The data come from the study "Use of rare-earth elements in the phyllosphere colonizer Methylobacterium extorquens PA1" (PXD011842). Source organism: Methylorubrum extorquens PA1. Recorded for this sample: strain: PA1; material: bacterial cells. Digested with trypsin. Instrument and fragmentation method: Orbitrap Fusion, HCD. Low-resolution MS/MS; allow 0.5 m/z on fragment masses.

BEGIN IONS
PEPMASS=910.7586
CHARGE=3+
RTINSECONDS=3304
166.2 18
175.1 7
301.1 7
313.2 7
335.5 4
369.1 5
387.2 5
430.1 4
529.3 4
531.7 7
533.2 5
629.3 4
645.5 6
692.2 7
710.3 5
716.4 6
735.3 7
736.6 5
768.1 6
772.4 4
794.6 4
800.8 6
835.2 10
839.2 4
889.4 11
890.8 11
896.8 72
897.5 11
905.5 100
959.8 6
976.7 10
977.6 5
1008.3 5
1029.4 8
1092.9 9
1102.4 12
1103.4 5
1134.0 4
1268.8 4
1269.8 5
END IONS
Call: [Carbamyl]-GEAEVGAPTGIDRDEESVEAAASDRR
ID confidence: 35%
Neutral mass: 2729.254 Da
Peak labels: {"y2²⁺": 166.2, "y1": 175.1, "b3": 301.1, "y2-H2O": 313.2, "b4": 430.1, "b5": 529.3, "y4": 533.2, "a7": 629.3, "y19³⁺": 692.2, "b16²⁺": 835.2, "y21-H2O²⁺ or y21-NH3²⁺": 1092.9, "b23-H2O²⁺": 1134.0}